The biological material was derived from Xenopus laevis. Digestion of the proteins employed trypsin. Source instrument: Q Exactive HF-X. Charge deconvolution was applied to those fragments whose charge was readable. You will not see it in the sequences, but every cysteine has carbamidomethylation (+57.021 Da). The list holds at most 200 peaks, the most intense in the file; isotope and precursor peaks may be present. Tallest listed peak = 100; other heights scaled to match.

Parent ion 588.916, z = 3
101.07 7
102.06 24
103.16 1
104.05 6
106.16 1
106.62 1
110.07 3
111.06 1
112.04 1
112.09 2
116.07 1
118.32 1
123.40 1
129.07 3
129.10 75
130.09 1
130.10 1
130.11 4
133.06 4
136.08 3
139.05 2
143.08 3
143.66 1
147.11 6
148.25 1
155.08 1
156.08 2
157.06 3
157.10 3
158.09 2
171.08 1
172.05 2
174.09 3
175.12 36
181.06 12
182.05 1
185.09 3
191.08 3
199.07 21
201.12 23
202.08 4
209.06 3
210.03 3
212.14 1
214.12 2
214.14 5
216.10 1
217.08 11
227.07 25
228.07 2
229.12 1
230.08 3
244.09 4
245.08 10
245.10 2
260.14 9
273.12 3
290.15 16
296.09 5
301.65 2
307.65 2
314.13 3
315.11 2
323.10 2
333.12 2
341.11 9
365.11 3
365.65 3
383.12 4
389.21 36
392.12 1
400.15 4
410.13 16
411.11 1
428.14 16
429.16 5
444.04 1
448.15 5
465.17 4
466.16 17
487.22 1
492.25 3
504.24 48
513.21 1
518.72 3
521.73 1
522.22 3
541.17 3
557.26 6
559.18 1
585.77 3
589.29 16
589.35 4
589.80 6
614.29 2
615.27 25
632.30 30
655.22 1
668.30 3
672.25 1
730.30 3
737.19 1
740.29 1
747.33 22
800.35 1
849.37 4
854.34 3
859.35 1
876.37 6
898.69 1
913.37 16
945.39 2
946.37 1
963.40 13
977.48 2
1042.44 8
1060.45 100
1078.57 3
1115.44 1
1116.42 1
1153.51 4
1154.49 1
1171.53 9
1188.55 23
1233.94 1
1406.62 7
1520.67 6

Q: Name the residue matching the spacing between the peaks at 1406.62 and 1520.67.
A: The spacing of 114.05 matches asparagine (N), whose residue mass is 114.04.

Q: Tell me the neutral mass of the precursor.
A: The m/z less the proton mass (1.00728), all multiplied by 3, is 1763.726 Da.

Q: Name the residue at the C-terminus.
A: It is arginine (R).

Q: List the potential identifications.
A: EDNSMKPSEDQDVDR
Estimated confidence: near certain

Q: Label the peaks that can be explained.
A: y1 at 175.12 | y2 at 290.15 | y3 at 389.21 | y4 at 504.24 | y5 at 632.30 | y6 at 747.33 | y7 at 876.37 | y8 at 963.40 | y9 at 1060.45 | y10 at 1188.55 | y12 at 1406.62 | y13 at 1520.67 | b2 at 245.08 | y1-NH3 at 158.09 | y2-NH3 at 273.12 | y4-NH3 at 487.22 | y5-H2O at 614.29 | y5-NH3 at 615.27 | y5-H2O++ at 307.65 | y6-NH3 at 730.30 | y6-NH3++ at 365.65 | y8-H2O at 945.39 | y8-NH3 at 946.37 | y9-H2O at 1042.44 | y9-H2O++ at 521.73 | y9-NH3++ at 522.22 | y10-NH3 at 1171.53 | y10-H2O++ at 585.77 | b2-H2O at 227.07 | b3-H2O at 341.11 | b4-H2O at 428.14 | b5-H2O at 559.18 | b10-H2O at 1115.44 | b10-NH3 at 1116.42 | a1 at 102.06 | a2 at 217.08 | PS-CO internal at 157.10 | NS-CO internal at 174.09 | PS internal at 185.09 | NS internal at 202.08 | DQ-CO internal at 216.10 | DN internal at 230.08 | DQ internal at 244.09 | MK internal at 260.14 | PSE internal at 314.13 | NSM-H2O internal at 315.11 | NSM internal at 333.12 | PSED internal at 429.16 | DNSM internal at 448.15 | PSEDQD internal at 672.25 | imm. Q at 101.07 | imm. M at 104.05 | imm. R-NH3 at 112.09 | b2-H2O iso1 at 228.07

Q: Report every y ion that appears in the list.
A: y1, y2, y3, y4, y5, y6, y7, y8, y9, y10, y12 and y13.